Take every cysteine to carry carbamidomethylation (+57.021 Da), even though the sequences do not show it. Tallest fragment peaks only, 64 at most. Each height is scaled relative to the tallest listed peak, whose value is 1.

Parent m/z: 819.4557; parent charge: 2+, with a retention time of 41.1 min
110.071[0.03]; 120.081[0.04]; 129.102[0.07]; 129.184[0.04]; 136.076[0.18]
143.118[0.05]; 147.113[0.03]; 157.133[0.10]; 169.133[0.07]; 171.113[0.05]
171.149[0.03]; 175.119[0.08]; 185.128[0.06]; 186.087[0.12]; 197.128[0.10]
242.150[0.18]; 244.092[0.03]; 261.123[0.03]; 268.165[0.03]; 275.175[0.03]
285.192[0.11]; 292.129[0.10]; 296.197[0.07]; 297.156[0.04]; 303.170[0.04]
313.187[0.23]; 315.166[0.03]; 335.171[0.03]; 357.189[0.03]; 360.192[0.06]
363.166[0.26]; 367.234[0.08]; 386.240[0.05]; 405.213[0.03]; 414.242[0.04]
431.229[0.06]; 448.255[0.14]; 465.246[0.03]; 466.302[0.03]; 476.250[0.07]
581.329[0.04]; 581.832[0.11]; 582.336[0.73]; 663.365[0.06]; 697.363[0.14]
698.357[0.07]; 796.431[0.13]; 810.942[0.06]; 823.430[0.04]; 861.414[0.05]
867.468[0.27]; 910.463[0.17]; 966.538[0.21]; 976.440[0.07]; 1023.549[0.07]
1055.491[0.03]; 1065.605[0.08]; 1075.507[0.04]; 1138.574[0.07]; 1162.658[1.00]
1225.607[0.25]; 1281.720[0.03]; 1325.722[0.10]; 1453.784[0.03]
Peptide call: AIGAYPVVAVDPAPAAR
Confidence: 99%
Lower-ranked matches: none
Mods: none | Molecular formula: C75H120N20O21 | Theoretical neutral mass: 1636.8937 Da | Mass error: +1.9 ppm | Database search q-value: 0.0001 | Residues whose order the peaks leave open: A1-I2, P12-A13, P14-A16
Identified fragments:
* 175.12 = y1
* 414.24 = y4
* 582.34 = y6
* 697.36 = y7
* 796.43 = y8
* 867.47 = y9
* 966.54 = y10
* 1065.61 = y11
* 1162.66 = y12
* 581.83 = y12²⁺
* 1325.72 = y13
* 663.37 = y13²⁺
* 1453.78 = y15
* 185.13 = b2
* 242.15 = b3
* 313.19 = b4
* 476.25 = b5
* 157.13 = a2
* 285.19 = a4
* 448.26 = a5
* 810.94 = precursor-NH3²⁺
* 143.12 = internal-IG-CO
* 169.13 = internal-PV-CO
* 171.11 = internal-IG
* 197.13 = internal-PV
* 261.12 = internal-YP
* 292.13 = internal-GAY
* 296.20 = internal-PVV
* 360.19 = internal-YPV
* 367.23 = internal-PVVA
* 405.21 = internal-IGAY
* 431.23 = internal-AYPV
* 466.30 = internal-PVVAV
* 581.33 = internal-PVVAVD
* 136.08 = Y immonium

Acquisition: Protease for the digest: trypsin. Spectra were recorded on Orbitrap Exploris 480 using HCD fragmentation.